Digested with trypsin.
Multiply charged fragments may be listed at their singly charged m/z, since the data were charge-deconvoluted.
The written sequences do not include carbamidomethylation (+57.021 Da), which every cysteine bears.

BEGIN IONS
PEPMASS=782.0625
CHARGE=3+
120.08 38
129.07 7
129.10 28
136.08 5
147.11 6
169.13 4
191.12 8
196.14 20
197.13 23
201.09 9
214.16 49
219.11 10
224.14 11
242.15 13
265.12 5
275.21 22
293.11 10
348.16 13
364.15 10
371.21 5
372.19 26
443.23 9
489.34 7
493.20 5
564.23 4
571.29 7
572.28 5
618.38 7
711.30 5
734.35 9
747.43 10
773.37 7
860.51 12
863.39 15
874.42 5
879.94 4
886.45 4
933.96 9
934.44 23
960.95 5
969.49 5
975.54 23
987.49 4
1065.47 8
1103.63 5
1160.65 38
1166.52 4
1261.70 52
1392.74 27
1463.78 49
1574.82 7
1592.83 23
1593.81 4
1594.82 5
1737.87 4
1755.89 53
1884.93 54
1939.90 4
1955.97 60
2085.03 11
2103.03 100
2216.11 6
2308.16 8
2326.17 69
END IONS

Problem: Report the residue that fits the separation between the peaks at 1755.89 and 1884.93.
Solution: They sit 129.04 apart, and that matches glutamate (E) (residue mass 129.04).

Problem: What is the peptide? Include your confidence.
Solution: {"QIFAEYEAMTGKDIEETIKK": "99%"}

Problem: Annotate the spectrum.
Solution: y18 2103.03 | y17 1955.97 | y16 1884.93 | y15 1755.89 | y11 1261.70 | a2 214.16 | y13 1463.78 | immonium F 120.08 | y10 1160.65 | y1-H2O 129.10 | y12 1392.74 | b3-NH3 372.19 | y8 975.54 | b8-H2O 934.44 | y14 1592.83 | y2 275.21 | b7-H2O 863.39 | b2 242.15 | internal-FAE 348.16 | y7 860.51 | y18-H2O 2085.03 | b2-H2O 224.14 | internal-AEY 364.15 | internal-FA 219.11 | y6 747.43 | internal-EY 293.11 | y16-H2O(2+) 933.96 | b6-H2O 734.35 | b4-NH3 443.23 | internal-AE 201.09 | b9-H2O 1065.47 | internal-FA-CO 191.12 | y5 618.38 | y4 489.34 | y14-H2O 1574.82 | b5-H2O 571.29 | y1 147.11 | y19 2216.11 | b3-H2O 371.21 | internal-EY-CO 265.12 | internal-AEYE 493.20 | immonium Y 136.08 | y17-H2O(2+) 969.49 | y9 1103.63 | y15-H2O 1737.87 | b10-H2O 1166.52

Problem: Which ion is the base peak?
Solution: m/z 2103.03 = y18; the last 18 residues (FAEYEAMTGKDIEETIKK), charge 1+.